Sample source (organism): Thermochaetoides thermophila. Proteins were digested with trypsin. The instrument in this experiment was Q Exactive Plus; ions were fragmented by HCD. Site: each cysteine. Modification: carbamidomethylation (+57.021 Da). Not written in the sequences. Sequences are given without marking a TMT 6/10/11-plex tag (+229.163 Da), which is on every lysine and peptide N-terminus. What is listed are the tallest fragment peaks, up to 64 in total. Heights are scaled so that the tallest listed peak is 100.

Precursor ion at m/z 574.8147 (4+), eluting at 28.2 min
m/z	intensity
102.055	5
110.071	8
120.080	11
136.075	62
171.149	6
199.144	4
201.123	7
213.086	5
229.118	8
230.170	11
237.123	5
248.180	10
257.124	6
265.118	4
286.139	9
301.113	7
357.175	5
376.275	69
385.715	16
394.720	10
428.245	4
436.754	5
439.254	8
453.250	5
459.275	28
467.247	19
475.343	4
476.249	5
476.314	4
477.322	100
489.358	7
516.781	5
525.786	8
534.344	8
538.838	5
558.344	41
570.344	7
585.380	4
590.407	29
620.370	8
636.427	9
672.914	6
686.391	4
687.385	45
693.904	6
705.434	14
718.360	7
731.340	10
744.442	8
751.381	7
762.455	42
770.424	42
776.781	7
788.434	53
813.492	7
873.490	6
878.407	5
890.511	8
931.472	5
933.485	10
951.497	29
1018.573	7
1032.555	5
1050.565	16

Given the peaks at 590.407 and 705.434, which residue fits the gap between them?
They sit 115.027 apart, and that matches aspartate (D) (residue mass 115.027).

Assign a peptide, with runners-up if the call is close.
ASAVETYVVEGAQGDLTK
Assignment confidence: 0.99
Runners-up: none found

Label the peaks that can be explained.
102.055 imm(E) | 136.075 imm(Y) | 171.149 int VV-CO | 199.144 int VV | 201.123 int VE-CO | 229.118 int VE | 230.170 intact tag | 237.123 int TY-CO | 257.124 int GAQ | 265.118 int TY | 286.139 int VEG | 301.113 int QGD | 357.175 int VEGA | 376.275 y1 | 436.754 y6-H2O++ | 459.275 b3 | 477.322 y2 | 558.344 b4 | 590.407 y3 | 687.385 b5 | 705.434 y4 | 744.442 y5-H2O | 762.455 y5 | 770.424 b6-H2O | 788.434 b6 | 873.490 y6-NH3 | 890.511 y6 | 933.485 b7-H2O | 951.497 b7 | 1018.573 y8 | 1032.555 b8-H2O | 1050.565 b8

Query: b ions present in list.
b3, b4, b5, b6, b7 and b8.

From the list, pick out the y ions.
y1, y2, y3, y4, y5, y6 and y8.

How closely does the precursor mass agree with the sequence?
The calculated m/z equals 574.8164; accordingly, the error equals -2.9 ppm.

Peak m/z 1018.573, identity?
The peak at m/z 1018.573 is assigned to y8, which represents the last 8 residues (GAQGDLTK), charge 1+.